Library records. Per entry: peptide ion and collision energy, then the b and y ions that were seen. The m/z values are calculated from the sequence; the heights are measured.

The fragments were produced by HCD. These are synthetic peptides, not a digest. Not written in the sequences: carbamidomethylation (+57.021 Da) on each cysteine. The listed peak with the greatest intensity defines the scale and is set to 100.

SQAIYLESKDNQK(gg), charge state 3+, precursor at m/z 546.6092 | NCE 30
131.081	1	y1++
216.098	100	b2
261.156	37	y1
287.135	53	b3
389.214	6	y2
400.219	7	b4
417.209	3	y6++
481.731	3	y7++
503.257	7	y3
538.273	11	y8++
563.282	13	b5
618.284	5	y4
619.804	22	y9++
676.346	6	y10++
711.865	10	y11++
746.379	9	y5
833.411	35	y6
962.454	40	y7
1075.538	22	y8
1238.601	11	y9

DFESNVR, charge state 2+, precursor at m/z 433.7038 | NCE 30
175.119	26	y1
263.103	16	b2
274.187	6	y2
376.190	2	y6++
388.230	9	y3
392.145	2	b3
475.262	75	y4
604.305	100	y5
751.373	2	y6

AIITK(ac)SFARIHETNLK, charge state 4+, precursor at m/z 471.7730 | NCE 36
147.113	36	y1
185.128	37	b2
260.197	20	y2
371.198	1	y6++
374.240	13	y3
475.287	20	y4
495.944	12	y12+++
505.791	2	y8++
529.626	9	y13+++
541.309	10	y9++
604.330	16	y5
614.844	21	y10++
658.359	100	y11++
741.389	9	y6
743.412	45	y12++
793.936	59	y13++
854.473	7	y7
1081.611	2	y9
1228.680	2	y10
1315.712	7	y11

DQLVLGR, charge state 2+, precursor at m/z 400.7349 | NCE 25
175.119	4	y1
232.140	16	y2
244.093	70	b2
345.224	46	y3
357.177	17	b3
444.293	69	y4
456.245	2	b4
557.377	100	y5

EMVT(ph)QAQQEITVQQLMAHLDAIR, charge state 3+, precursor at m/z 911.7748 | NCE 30
175.119	16	y1
261.090	65	b2
359.240	25	y3
360.159	17	b3
362.709	10	y6++
463.747	13	y8++
474.267	26	y4
587.351	17	y5
648.348	23	y11++
697.882	20	y12++
724.410	60	y6
748.406	44	y13++
795.447	53	y7
804.948	38	y14++
869.469	52	y15++
926.488	70	y8
933.499	73	y16++
997.528	80	y17++
1033.047	100	y18++
1039.572	27	y9
1097.076	15	y19++
1167.630	32	y10
1295.689	30	y11
1394.757	12	y12
1495.805	17	y13

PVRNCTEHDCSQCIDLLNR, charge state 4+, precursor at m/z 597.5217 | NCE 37
175.119	19	y1
197.128	2	b2
289.162	12	y2
353.230	3	b3
370.498	4	b9+++
402.246	31	y3
423.841	2	b10+++
429.200	2	b7++
452.852	2	b11+++
467.272	2	b4
495.538	4	b12+++
497.730	12	b8++
515.330	50	y4
548.882	1	b13+++
555.243	43	b9++
627.303	1	b5
630.357	100	y5
635.259	24	b10++
678.775	21	b11++
728.351	3	b6
742.804	27	b12++
743.441	16	y6
822.819	5	b13++
857.393	21	b7
903.472	8	y7
936.875	4	b15++
994.452	10	b8
1109.479	7	b9

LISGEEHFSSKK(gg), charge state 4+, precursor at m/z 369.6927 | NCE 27
227.175	15	b2
261.156	20	y1
369.181	10	y8+++
389.251	5	y2
417.198	4	y10+++
424.225	22	y6++
476.283	7	y3
488.746	11	y7++
544.256	22	b10++
553.267	100	y8++
563.315	25	y4
581.778	73	y9++
625.294	68	y10++
710.383	23	y5
847.442	7	y6
976.485	1	y7

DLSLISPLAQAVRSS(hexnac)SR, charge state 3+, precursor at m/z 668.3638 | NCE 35
175.119	4	y1
229.118	24	b2
316.150	20	b3
429.234	5	b4
483.254	1	y7++
542.318	2	b5
547.283	1	y8++
582.802	3	y9++
639.344	3	y10++
687.870	40	y11++
731.386	100	y12++
787.928	76	y13++
844.471	22	y14++
887.987	47	y15++

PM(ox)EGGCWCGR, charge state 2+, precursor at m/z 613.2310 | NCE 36
175.119	33	y1
232.140	8	y2
245.095	44	b2
392.171	21	y3
578.250	18	y4
738.281	9	y5
795.302	32	y6
852.324	79	y7
981.367	100	y8
1128.402	11	y9

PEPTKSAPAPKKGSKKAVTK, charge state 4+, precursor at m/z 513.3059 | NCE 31
147.113	3	y1
227.103	29	b2
248.160	2	y2
356.187	5	b7++
391.256	2	y11+++
409.758	1	y8++
418.266	2	y4
440.232	1	b9++
447.286	19	y13+++
470.965	2	y14+++
473.806	3	y9++
499.975	1	y15+++
502.288	2	b15+++
542.674	3	y16+++
546.361	1	y5
553.298	2	b5
576.356	4	y17+++
586.380	15	y11++
608.707	100	y18+++
621.898	5	y12++
635.370	3	b19+++
651.721	6	y19+++
670.425	26	y13++
705.943	2	y14++
711.367	3	b7
749.459	8	y15++
813.507	4	y16++
818.509	3	y8
864.031	2	y17++

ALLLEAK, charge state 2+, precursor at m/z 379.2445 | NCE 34
147.113	36	y1
185.128	49	b2
218.150	100	y2
298.213	4	b3
347.193	38	y3
460.277	62	y4
573.361	85	y5
686.445	8	y6

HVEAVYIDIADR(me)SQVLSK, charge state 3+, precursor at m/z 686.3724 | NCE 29
147.113	13	y1
234.145	33	y2
237.135	72	b2
347.229	14	y3
366.177	6	b3
406.719	1	b7++
416.256	12	y7++
437.214	8	b4
446.297	4	y4
509.288	1	y9++
536.283	16	b5
565.830	23	y10++
623.344	2	y11++
661.388	2	y6
679.886	5	y12++
698.865	1	b12++
699.346	11	b6
742.381	2	b13++
761.417	15	y13++
806.410	14	b14++
810.951	12	y14++
812.430	4	b7
831.505	4	y7
846.470	17	y15++
855.944	30	b15++
910.991	100	y16++
912.486	16	b16++
927.457	11	b8
946.532	1	y8
956.002	6	b17++
960.525	34	y17++
1017.569	6	y9
1130.653	3	y10
1226.605	3	b11
1245.680	7	y11
1358.764	3	y12
1521.827	2	y13